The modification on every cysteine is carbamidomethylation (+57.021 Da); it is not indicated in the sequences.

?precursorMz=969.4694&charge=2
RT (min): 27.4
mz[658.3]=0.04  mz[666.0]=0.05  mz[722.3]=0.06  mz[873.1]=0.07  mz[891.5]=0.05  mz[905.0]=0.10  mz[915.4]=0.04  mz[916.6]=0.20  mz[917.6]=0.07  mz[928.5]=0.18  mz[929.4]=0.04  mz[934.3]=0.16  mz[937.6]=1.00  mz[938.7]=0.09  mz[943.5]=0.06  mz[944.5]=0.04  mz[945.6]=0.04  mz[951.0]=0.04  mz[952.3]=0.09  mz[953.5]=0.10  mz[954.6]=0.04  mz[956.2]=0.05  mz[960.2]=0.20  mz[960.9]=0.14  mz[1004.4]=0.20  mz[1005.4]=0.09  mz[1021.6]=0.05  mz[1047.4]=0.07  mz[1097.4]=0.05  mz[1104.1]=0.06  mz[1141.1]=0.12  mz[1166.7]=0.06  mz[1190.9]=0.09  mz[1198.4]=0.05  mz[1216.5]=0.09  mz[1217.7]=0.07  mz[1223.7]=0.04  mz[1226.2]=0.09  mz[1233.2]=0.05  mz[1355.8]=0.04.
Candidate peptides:
#1 ERIESFELPDM(+15.99)TQAQK	90%
Theoretical neutral mass: 1936.9200 Da
Precursor mass error: +2.2 ppm
Matched intensity: 26%
From protein: Trimethylamine methyltransferase (B2M23_02255, A0AAC9QRJ9)
Residues: 455-470
Protein's organism: Eubacterium limosum
Measured neutral mass: 1936.924 Da
Residues the ladder does not order: R2-E7, P9-D10, M11-K16
Matched peaks: 722.3: y6; 891.5: b7; 905.0: y15++; 934.3: y8; 960.2: precursor-H2O++; 1004.4: b8; 1005.4: b8 13C; 1047.4: y9; 1216.5: b10; 1217.7: b10 13C

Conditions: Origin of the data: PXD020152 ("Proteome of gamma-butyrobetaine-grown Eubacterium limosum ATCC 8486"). Material from Eubacterium limosum was analysed. The sample: strain: ATCC 8486; genome: CP019962.1; material: cells; treatment: gamma-butyrobetaine as growth substrate; dose: 50 mM; medium: defined anaerobic low salt medium. Cleaved with trypsin. Analysis was carried out on Orbitrap Fusion. Fragments were measured at unit resolution, so match them within 0.5 m/z.